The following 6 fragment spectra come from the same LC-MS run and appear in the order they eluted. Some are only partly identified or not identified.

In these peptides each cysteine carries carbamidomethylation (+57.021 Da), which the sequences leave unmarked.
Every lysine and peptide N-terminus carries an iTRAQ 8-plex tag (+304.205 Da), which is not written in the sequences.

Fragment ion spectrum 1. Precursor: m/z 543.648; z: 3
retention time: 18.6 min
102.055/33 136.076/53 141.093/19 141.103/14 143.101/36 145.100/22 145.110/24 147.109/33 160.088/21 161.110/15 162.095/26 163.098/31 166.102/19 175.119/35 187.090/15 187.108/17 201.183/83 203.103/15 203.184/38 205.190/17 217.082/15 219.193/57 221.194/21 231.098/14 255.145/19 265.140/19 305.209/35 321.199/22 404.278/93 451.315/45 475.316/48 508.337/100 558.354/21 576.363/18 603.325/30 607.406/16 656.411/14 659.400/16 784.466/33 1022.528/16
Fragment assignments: y1 +K (451.315) | y2 +G (508.337) | y3 +V (607.406) | b1 +V (404.278) | b2 +A (475.316) | b3 +T (576.363) | b7 (1022.528) | b3-H2O (558.354) | b4-H2O (659.400) | imm E (102.055) | cleaved tag (305.209)
Likeliest peptide: VATTETN(+0.98)VGK (prob. 0.95)
Bond coverage: 6 of 9
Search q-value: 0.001

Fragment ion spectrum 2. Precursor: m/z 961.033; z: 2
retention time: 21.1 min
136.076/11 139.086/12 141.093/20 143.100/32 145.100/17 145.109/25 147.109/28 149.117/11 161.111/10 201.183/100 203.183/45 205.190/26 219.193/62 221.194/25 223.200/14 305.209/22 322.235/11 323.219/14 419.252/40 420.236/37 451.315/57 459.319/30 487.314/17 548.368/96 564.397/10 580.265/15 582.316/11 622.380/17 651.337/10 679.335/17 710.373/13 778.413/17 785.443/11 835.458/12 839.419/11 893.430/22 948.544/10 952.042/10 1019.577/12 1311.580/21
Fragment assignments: y1 +K (451.315) | y2 +I (564.397) | b1 +N (419.252) | b2 +Y (582.316) | b3 +Q (710.373) | b4 +E (839.419) | imm Y (136.076) | cleaved tag (305.209)
Likeliest peptide: NYQETTSEVIK as its M+1 isotope (prob. 0.99)
Bond coverage: 6 of 10
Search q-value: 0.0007

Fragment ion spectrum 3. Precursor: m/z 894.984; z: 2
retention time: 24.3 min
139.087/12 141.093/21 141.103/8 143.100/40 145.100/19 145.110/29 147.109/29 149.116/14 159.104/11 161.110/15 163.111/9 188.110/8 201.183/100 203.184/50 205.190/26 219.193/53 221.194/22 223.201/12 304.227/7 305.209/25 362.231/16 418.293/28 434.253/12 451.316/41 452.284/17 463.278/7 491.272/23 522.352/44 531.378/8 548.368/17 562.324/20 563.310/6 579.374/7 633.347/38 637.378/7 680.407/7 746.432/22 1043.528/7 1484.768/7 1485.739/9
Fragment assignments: y1 +K (451.316) | y2 +A (522.352) | y3 +N(+0.98) (637.378) | b1 +G (362.231) | b2 +E (491.272) | b4 +AA (633.347) | b5 +I (746.432) | a2 (463.278) | cleaved tag (305.209)
Likeliest peptide: GEAAIFEEN(+0.98)AK as its M+1 isotope (prob. 0.90)
Bond coverage: 7 of 10

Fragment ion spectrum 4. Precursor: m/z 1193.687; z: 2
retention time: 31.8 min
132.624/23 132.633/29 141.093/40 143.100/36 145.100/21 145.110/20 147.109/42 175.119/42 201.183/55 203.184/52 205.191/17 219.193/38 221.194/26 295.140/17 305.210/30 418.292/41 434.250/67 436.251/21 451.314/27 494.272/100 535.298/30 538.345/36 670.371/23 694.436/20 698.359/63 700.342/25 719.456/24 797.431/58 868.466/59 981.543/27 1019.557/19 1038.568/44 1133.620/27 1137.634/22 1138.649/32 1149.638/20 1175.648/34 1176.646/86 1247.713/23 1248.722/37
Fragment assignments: y1 +K (451.314) | y2 +S (538.345) | y4 +GV (694.436) | y11 (1247.713) | b1 +E (434.250) | b2 +T (535.298) | b3 +Y (698.359) | b4 +V (797.431) | b5 +A (868.466) | b6 +L (981.543) | b7 +G (1038.568) | b8 +V (1137.634) | a3 (670.371) | cleaved tag (305.210) | y11 isotope (1248.722)
Likeliest peptide: ETYVALGVPGASVAAGVSK as its M+2 isotope (prob. 0.99)
Bond coverage: 11 of 18
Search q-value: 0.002

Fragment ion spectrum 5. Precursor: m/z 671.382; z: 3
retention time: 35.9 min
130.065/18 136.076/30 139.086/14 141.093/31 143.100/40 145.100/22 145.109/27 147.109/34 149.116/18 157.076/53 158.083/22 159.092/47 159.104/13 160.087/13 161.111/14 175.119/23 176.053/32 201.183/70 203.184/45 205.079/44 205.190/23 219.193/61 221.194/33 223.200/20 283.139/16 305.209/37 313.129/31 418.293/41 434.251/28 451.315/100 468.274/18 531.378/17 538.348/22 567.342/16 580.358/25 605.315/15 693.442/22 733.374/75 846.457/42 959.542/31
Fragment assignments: no ion series assigned
Likeliest peptide: unknown

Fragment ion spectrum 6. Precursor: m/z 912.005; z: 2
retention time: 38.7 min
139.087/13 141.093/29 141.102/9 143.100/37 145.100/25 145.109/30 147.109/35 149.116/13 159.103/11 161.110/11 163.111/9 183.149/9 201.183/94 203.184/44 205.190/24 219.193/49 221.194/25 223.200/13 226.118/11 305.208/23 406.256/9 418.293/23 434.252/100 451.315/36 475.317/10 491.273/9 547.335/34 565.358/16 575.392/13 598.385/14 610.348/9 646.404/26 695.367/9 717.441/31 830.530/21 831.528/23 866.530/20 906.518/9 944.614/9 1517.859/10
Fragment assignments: y1 +K (451.315) | y2 +F (598.385) | b1 +E (434.252) | b2 +G (491.273) | b4 +FG (695.367) | a1 (406.256) | a3 (610.348) | cleaved tag (305.208)
Likeliest peptide: EGFGPFVADFK as its M+1 isotope (prob. 0.99)
Bond coverage: 5 of 10
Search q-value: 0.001

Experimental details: Organism: Microcystis aeruginosa. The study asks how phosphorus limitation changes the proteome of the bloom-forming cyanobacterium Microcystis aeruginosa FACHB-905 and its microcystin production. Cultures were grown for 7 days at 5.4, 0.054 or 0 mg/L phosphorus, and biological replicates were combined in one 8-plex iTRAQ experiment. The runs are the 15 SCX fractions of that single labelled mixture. Recorded for this sample: strain: FACHB-905; material: cells; medium: BG-11 with varied phosphorus; time: 7 days; mixed conditions: phosphorus 5.4 mg/L (2 replicates), 0.054 mg/L (3 replicates), 0 mg/L (3 replicates); fraction: SCX fraction 6. The sample was digested using trypsin. Precursors were fragmented using HCD; instrument: Q Exactive HF.